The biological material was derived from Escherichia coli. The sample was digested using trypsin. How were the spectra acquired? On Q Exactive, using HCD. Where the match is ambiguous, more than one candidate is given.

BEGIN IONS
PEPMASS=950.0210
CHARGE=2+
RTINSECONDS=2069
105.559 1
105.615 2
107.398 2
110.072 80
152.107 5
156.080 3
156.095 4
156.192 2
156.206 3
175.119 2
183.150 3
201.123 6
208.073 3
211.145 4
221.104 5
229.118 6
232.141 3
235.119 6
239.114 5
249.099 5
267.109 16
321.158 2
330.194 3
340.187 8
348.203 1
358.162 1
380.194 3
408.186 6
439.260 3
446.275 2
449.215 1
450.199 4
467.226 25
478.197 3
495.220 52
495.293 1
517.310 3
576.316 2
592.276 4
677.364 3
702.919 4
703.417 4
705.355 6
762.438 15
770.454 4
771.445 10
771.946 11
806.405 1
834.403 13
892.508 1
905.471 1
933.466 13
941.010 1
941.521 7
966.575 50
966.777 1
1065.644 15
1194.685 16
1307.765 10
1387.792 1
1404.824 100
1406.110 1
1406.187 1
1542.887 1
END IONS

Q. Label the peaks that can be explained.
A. 1404.824 = y13, 110.072 = Imm-H, 495.220 = b4, 966.575 = y9, 467.226 = a4, 1194.685 = y11, 267.109 = internal EH, 762.438 = y14-H2O(2+), 1065.644 = y10, 933.466 = b8, 834.403 = b7, 771.946 = y14(2+) 13C, 771.445 = y14(2+), 1307.765 = y12, 340.187 = internal PIE, 201.123 = a2, 705.355 = b6, 229.118 = b2, 235.119 = internal HP, 239.114 = internal EH-CO, 249.099 = internal EH-H2O, 211.145 = internal PI, 592.276 = b5, 703.417 = y13(2+) 13C, 702.919 = y13(2+), 770.454 = y7, 183.150 = internal PI-CO, 380.194 = internal LEH, 517.310 = y5, 232.141 = y2, 677.364 = a6, 446.275 = y4, 175.119 = y1, 905.471 = a8, 892.508 = y16(2+), 358.162 = b3, 806.405 = a7, 348.203 = internal HPI, 1387.792 = y13-NH3, 941.010 = prec-H2O(2+)

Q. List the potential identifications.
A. {"DLEHPIEVPVGK(cr)ATLGR": "secure, 99%"}

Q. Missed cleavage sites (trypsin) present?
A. No site was missed.